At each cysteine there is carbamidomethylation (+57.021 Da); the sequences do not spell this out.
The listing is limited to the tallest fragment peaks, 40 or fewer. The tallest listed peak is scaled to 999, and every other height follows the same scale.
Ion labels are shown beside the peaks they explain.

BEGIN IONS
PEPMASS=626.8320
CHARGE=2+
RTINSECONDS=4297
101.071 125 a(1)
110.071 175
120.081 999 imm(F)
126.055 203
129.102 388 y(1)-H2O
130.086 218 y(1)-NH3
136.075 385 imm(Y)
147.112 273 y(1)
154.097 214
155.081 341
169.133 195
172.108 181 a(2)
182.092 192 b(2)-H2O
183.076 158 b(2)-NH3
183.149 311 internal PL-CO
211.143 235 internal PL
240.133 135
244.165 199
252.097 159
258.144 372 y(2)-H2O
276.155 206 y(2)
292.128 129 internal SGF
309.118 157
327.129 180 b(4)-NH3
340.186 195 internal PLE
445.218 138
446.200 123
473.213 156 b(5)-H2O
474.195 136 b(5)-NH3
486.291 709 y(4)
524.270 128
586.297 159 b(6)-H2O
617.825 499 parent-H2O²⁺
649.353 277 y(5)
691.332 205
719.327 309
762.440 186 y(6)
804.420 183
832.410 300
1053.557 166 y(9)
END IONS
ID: QASGFLYPLEK
Estimated confidence: firm
Also possible: none
PTMs: none; Elemental formula: C59H89N13O17; Theoretical neutral mass: 1251.6499 Da; Precursor mass error: -0.4 ppm; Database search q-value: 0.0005; Protein match: FACT complex subunit SSRP1 (Bm2524, A0A0K0J6D4); Protein positions: 348-358; Taxon: Brugia malayi; Precursor neutral mass: 1251.649 Da; Order not shown by the fragments: Q1-A2, S3-F5, P8-L9

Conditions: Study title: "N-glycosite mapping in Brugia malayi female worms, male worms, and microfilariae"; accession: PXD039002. Organism(s): Brugia malayi. Sample conditions: material: microfilariae; time: microfilariae; treatment: PNGase F deglycosylation in 18O water; extract: total tryptic peptides (no enrichment). Digested with trypsin. Instrument used: Q Exactive. Fragmentation used: HCD.